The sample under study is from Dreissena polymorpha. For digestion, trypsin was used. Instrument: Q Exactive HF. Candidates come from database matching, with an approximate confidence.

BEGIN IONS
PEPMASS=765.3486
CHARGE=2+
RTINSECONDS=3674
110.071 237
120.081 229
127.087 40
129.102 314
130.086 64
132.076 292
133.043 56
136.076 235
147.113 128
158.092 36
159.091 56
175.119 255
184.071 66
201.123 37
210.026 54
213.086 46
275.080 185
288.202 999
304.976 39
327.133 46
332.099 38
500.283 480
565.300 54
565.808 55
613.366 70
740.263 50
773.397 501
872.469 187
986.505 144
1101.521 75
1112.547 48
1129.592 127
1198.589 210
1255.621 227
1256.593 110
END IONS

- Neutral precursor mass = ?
  First m/z − 1.00728, then × 2: 1528.683 Da.

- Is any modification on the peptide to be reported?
  Yes, modified as follows: carbamidomethylation on C2 and carbamidomethylation on C8.

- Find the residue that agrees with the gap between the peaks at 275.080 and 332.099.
  The gap equals 57.019 and corresponds to glycine (G), which has a residue mass of 57.021.

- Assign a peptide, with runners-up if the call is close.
  NC(+57.02)GPDNVC(+57.02)IPDLR (prob. 99%)

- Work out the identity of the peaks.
  175.119 y(1); 288.202 y(2); 500.283 y(4); 613.366 y(5); 773.397 y(6); 872.469 y(7); 986.505 y(8); 1101.521 y(9); 1198.589 y(10); 1255.621 y(11); 275.080 b(2); 332.099 b(3); 158.092 y(1)-NH3; 740.263 b(7)-NH3; 213.086 int. PD; 327.133 int. PDN; 133.043 immonium C(cam)

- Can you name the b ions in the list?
  b2 and b3.